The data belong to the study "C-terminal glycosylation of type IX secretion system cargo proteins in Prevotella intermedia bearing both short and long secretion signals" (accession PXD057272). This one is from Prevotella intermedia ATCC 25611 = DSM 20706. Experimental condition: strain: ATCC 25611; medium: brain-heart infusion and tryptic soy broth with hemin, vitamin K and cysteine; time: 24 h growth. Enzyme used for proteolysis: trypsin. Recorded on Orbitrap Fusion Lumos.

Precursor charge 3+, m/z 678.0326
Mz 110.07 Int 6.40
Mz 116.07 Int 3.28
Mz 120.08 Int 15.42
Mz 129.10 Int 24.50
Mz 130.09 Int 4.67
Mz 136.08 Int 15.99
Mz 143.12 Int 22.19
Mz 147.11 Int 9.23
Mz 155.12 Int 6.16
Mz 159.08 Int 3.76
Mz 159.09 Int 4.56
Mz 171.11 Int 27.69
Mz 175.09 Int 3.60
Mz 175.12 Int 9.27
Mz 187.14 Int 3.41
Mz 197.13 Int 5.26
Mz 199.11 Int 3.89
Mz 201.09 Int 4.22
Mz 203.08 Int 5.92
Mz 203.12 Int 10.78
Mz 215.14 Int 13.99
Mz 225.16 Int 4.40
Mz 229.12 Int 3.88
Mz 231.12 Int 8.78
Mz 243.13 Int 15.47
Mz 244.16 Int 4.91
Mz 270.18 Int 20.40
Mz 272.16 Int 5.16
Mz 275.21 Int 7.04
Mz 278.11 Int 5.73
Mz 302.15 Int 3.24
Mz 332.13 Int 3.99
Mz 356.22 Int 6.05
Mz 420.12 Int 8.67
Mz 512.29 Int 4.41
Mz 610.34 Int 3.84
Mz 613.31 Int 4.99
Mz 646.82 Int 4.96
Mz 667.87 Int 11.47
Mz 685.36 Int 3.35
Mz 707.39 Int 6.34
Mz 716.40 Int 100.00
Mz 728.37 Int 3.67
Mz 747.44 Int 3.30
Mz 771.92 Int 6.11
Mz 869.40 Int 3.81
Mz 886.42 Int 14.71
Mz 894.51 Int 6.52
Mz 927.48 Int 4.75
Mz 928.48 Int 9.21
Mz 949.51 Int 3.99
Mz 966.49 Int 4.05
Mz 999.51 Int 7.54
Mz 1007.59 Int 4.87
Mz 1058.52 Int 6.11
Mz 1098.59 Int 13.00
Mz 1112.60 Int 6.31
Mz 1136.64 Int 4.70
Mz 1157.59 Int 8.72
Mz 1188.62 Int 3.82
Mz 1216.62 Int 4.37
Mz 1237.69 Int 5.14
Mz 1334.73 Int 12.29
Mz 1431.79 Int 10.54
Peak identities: y1 +K at 147.11, y2 +K at 275.21, y6 at 747.44, y7 +F at 894.51, y8 +L at 1007.59, y9 +E at 1136.64, y10 +T at 1237.69, y11 +P at 1334.73, y11²⁺ at 667.87, y12 +P at 1431.79, y12²⁺ at 716.40, b2 +GI at 171.11, b3 +V at 270.18, y1-H2O at 129.10, y1-NH3 at 130.09, y10-H2O²⁺ at 610.34, y12-H2O²⁺ at 707.39, y13-H2O²⁺ at 771.92, a2 at 143.12, internal-MA-CO at 175.09, internal-PT at 199.11, internal-AE at 201.09, internal-MA at 203.08, internal-VM-CO at 203.12, internal-EL-CO at 215.14, internal-VM at 231.12, internal-EL at 243.13, internal-VMA at 302.15, internal-MAE at 332.13, internal-PPTELF at 685.36, imm. F at 120.08
Sequence: GIVMAEPPTELFIEMVKK
Est. probability: 99%
Elemental formula: C93H154N20O26S2
Calculated monoisotopic mass: 2031.0785 Da
Measured neutral mass: 2031.076 Da
Order not shown by the fragments: G1-I2, M4-E6, I13-V16